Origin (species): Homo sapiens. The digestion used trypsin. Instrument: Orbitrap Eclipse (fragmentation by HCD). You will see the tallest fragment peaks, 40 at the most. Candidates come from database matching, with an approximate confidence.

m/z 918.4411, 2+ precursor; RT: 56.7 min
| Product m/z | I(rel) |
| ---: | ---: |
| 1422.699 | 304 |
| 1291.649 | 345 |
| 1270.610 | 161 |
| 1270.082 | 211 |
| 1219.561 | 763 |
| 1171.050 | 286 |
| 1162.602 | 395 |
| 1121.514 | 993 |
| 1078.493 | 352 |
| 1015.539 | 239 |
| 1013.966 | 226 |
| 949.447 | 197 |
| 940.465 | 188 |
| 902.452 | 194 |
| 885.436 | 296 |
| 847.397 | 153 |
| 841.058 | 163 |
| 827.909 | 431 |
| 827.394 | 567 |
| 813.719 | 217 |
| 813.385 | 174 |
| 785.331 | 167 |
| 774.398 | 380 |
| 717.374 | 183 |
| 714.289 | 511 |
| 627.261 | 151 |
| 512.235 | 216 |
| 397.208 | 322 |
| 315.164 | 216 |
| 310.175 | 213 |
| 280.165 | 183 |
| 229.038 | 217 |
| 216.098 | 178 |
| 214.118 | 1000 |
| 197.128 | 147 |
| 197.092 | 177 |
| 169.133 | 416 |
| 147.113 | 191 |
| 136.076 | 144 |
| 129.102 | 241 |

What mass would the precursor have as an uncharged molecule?
1834.868 Da, from (m/z − 1.00728) × 2.

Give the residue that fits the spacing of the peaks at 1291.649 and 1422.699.
The two peaks differ by 131.050; this matches methionine (M), residue mass 131.040.

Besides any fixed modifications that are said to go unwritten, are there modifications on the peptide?
No, none to report.

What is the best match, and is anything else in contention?
ADVQMEFIQGPKEESK (confident, 99%)

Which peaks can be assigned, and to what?
147.113: y1+
717.374: y6+
774.398: y7+
902.452: y8+
1015.539: y9+
1162.602: y10+
1291.649: y11+
1422.699: y12+
129.102: y1-H2O+
885.436: y8-NH3+
Probably mixed in: VNTPVSQEEDSRPSSAQLISDDSYK/3 at m/z 918.10, with b2+ 214.118, y2+ 310.175, b3+ 315.164, y3+ 397.208, y4+ 512.235, y5+ 627.261, y6+ 714.289, y8+ 940.465